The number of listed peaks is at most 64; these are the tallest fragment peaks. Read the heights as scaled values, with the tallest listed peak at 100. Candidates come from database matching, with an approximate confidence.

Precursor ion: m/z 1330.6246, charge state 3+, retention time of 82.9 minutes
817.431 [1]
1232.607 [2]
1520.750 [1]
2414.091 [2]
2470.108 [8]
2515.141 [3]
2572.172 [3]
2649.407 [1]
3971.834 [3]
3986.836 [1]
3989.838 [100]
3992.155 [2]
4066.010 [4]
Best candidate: VMSVC[Carbamidomethyl]LPDKDYIVPSGTEC[Carbamidomethyl]YVTGWGETQGTGGEGVLK, probability 60%
Explained peaks: 817.431: y9 | 1232.607: y13 | 2470.108: y24 | 1520.750: b13 | 2414.091: b21 | 2515.141: b22 | 2572.172: b23 | 3989.838: precursor

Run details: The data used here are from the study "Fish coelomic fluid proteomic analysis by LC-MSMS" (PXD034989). The peptides come from proteins digested with trypsin. Instrument used: timsTOF Pro.